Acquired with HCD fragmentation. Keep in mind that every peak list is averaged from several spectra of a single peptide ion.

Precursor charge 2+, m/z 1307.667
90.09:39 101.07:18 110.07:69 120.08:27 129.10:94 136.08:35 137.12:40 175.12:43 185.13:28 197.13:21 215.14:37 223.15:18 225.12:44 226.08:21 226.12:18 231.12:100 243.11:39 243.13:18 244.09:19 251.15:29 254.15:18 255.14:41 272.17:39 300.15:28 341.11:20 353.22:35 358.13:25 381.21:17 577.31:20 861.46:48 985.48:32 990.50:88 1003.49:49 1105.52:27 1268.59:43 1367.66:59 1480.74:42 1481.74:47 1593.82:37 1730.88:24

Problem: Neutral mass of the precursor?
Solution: 2613.319 Da, found by subtracting 1.00728 from the m/z and multiplying the difference by 2.

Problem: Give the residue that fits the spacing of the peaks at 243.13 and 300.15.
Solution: Observed 57.02, residue mass 57.02, matched to glycine (G).

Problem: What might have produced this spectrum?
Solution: ELGVNQDKHLIVYDEGNLFSAPR
Chance of being right: 0.99

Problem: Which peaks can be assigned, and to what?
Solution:
990.50 → y(9)+
110.07 → imm. H
1367.66 → y(12)+
1003.49 → b(9)-H2O+
861.46 → y(8)+
1481.74 → y(13)+ isotope
225.12 → b(2)-H2O+
1268.59 → y(11)+
175.12 → y(1)+
1480.74 → y(13)+
255.14 → y(2)-NH3+
243.11 → internal NQ
272.17 → y(2)+
215.14 → a(2)+
1593.82 → y(14)+
136.08 → imm. Y
251.15 → internal HL
300.15 → b(3)+
1105.52 → y(10)+
120.08 → imm. F
358.13 → internal NQD
1730.88 → y(15)+
577.31 → y(5)+
244.09 → internal QD
243.13 → b(2)+
101.07 → imm. Q
223.15 → internal HL-CO
381.21 → b(4)-H2O+

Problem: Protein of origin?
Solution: 3-mercaptopyruvate sulfurtransferase (sseA, P31142), residues 81 to 103.